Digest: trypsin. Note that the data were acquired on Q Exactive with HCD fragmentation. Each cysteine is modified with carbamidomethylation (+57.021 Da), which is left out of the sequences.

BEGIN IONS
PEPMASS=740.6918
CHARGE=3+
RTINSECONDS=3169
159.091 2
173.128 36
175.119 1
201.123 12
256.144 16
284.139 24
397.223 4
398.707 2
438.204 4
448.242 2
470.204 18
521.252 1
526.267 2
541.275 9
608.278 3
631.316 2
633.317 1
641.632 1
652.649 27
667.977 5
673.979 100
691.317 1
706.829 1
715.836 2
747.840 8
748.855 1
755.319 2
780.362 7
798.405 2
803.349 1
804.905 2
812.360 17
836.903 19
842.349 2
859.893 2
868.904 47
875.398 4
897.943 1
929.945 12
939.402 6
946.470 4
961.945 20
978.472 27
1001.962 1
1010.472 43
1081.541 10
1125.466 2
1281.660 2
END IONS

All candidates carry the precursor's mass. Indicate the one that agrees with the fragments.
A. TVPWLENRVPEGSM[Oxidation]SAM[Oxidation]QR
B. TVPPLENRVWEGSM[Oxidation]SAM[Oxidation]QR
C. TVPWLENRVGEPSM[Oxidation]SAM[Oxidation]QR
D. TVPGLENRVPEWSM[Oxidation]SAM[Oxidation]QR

It is C, TVPWLENRVGEPSM[Oxidation]SAM[Oxidation]QR.

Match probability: 99%
Annotation: 175.12 y1 +R | 521.25 y4 +AM[Oxidation]Q | 608.28 y5 +S | 755.32 y6 +M[Oxidation] | 842.35 y7 +S | 939.40 y8 +P | 470.20 y8++ | 1125.47 y10 +GE | 747.84 y13++ +NRV | 812.36 y14++ +E | 868.90 y15++ +L | 961.95 y16++ +W | 641.63 y16+++ | 1010.47 y17++ +P | 673.98 y17+++ | 201.12 b2 +TV | 1281.66 b11 | 691.32 y6-CH4SO | 875.40 y8-CH4SO | 438.20 y8-CH4SO++ | 780.36 y14-CH4SO++ | 836.90 y15-CH4SO++ | 859.89 y15-H2O++ | 929.95 y16-CH4SO++ | 978.47 y17-CH4SO++ | 1001.96 y17-NH3++ | 173.13 a2 | 256.14 internal PW-CO | 284.14 internal PW | 397.22 internal PWL | 526.27 internal PWLE | 159.09 imm. W